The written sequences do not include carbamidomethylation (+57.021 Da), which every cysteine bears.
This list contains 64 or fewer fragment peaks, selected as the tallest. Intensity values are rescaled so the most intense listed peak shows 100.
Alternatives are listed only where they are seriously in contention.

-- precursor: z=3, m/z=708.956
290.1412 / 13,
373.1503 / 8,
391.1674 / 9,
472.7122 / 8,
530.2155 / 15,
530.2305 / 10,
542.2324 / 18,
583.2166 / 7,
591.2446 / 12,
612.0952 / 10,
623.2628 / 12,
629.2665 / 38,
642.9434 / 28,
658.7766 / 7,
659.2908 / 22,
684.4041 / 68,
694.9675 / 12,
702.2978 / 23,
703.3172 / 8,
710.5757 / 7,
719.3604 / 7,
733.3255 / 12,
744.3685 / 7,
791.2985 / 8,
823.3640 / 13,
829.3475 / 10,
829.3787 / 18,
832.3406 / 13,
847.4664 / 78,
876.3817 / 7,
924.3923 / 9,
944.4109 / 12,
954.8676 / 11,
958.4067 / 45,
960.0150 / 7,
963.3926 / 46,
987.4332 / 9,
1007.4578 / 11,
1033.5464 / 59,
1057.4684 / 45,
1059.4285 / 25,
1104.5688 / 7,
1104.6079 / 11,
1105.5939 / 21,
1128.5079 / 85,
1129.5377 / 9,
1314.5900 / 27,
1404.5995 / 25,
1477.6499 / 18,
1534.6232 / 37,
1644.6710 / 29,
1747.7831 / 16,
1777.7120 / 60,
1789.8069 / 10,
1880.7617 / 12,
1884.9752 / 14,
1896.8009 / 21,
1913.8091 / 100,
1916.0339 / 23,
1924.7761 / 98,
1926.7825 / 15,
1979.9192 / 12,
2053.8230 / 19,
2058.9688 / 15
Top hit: AEFDQMSAWDDSLSHDDR - 0.99
Elemental formula: C88H125N25O35S | Theoretical neutral mass: 2123.8491 Da | Share of listed intensity explained: 31% | Backbone bonds with an ion: 13 of 17 | Protein: Alkanesulfonate monooxygenase (CCNA_01227, A0A0H3C8Y1) | Location: 132-149 | Residues whose order the peaks leave open: D4-Q5, S12-L13, H15-D16, D17-R18
Annotation:
- y2+, 290.1412
- internal AWD, 373.1503
- y8++, 472.7122
- y9++, 530.2155
- y4+, 542.2324
- b5+, 591.2446
- y10++, 623.2628
- y5+, 629.2665
- y11++, 658.7766
- y12++, 702.2978
- b7-H2O+, 791.2985
- y7+, 829.3787
- y8+, 944.4109
- y9+, 1059.4285
- y13+, 1534.6232
- y14-H2O+, 1644.6710
- y15+, 1777.7120
- y16+, 1924.7761
- y17+, 2053.8230

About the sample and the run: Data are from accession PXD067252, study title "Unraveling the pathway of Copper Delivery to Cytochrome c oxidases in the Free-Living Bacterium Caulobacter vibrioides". Sample species: Caulobacter vibrioides NA1000. The protease used was trypsin. The instrument in this experiment was timsTOF Pro.